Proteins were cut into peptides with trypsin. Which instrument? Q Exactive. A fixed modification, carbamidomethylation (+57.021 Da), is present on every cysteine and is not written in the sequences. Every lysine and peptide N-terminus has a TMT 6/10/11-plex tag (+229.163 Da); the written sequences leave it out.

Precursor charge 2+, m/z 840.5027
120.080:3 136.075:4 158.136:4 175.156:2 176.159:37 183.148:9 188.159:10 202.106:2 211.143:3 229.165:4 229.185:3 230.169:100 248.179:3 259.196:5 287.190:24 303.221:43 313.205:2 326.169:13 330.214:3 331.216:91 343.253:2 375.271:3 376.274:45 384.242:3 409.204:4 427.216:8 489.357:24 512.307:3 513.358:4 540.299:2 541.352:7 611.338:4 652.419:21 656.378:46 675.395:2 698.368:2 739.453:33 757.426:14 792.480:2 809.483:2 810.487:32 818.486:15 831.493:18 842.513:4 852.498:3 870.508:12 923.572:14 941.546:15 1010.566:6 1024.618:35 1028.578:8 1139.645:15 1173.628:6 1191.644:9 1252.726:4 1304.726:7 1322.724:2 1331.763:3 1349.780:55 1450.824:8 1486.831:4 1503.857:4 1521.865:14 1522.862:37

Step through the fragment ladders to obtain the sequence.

The precursor sits at m/z 840.5027 with charge 2+, so the neutral mass is 1678.991 Da.

y series, C-terminal end first, starting from the mass of water plus a proton (19.018):
y1 376.274: +357.256 = K(+229.16)
y2 489.357: +113.083 = L/I
y3 652.419: +163.062 = Y
y4 739.453: +87.034 = S
y5 810.487: +71.034 = A
y6 923.572: +113.085 = L/I
y7 1024.618: +101.046 = T
y8 1139.645: +115.027 = D
y9 1252.726: +113.081 = L/I
y10 1349.780: +97.054 = P
Gap between the last y ion and the whole peptide (MH+): 330.22 = T with the terminal +229.16

b ladder from the N-terminus, baseline proton = 1.007:
b1 331.216: +330.209 = T with the terminal +229.16
b3 541.352: +210.136 = a gap that may be L/I + P (this step gives no order)
b4 656.378: +115.026 = D
b5 757.426: +101.048 = T
b6 870.508: +113.082 = L/I
b7 941.546: +71.038 = A
b8 1028.578: +87.032 = S
b9 1191.644: +163.066 = Y
b10 1304.726: +113.082 = L/I
End of the b ladder to MH+ - H2O: 357.26 = K(+229.16)

Assigned peptide TPLDTLASYLK, theoretical mass 1678.991 Da. Caveat: nothing in these steps tells L from I.

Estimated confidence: near certain
Fragment annotation:
230.169: tag ion
331.216: b1
1349.780: y10
656.378: b4
376.274: y1
303.221: a1
1024.618: y7
739.453: y4
810.487: y5
489.357: y2
652.419: y3
831.493: p-H2O++
941.546: b7
1139.645: y8
757.426: b5
923.572: y6
326.169: int PLD
870.508: b6
1191.644: b9
183.148: int PL-CO
427.216: int PLDT
1028.578: b8
1304.726: b10
541.352: b3
1173.628: b9-H2O
1010.566: b8-H2O
1252.726: y9
136.075: immonium Y
611.338: int PLDTLA
842.513: a6
513.358: a3
211.143: int PL
1331.763: y10-H2O
852.498: b6-H2O
540.299: int PLDTL
792.480: y5-H2O
675.395: y10++